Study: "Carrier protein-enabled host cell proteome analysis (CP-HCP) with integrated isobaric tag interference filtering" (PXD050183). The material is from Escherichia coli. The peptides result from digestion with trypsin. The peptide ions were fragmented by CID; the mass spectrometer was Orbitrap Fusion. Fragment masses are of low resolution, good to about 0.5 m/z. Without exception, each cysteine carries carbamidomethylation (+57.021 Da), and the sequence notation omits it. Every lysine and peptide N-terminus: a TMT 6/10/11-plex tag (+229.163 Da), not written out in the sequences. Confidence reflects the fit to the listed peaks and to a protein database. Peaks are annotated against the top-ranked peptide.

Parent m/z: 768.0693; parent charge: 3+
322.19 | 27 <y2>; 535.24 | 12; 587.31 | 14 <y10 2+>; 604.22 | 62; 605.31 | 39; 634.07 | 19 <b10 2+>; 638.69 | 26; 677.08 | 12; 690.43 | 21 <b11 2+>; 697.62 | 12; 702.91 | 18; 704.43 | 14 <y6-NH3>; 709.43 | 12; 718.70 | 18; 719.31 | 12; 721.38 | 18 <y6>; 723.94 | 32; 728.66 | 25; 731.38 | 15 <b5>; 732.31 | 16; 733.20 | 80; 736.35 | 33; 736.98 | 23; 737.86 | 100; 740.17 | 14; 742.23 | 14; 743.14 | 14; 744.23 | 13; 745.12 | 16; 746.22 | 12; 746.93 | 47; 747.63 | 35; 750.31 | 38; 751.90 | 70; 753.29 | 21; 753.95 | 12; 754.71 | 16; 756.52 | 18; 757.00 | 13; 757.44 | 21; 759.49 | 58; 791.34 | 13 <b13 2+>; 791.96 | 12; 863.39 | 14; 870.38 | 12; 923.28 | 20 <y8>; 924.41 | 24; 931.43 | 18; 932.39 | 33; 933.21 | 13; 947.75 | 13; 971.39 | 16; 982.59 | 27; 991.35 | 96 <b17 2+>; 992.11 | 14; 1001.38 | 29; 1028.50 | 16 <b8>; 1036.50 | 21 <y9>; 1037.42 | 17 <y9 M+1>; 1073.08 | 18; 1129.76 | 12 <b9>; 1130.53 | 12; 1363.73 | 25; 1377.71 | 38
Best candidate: GQGMQILATHLSDNAVDFR (high)
Modified residues: only the fixed ones; Formula: C96[13C]4H161N28[15N]O31S; Precursor mass error: +5.3 ppm; Explained intensity: 20%; Protein match: tRNA (guanosine(18)-2'-O)-methyltransferase (trmH, P0AGJ3); Organism: Escherichia coli; Stretches of unproven order: G1-Q5, I6-A8, S12-D13, N14-D17, F18-R19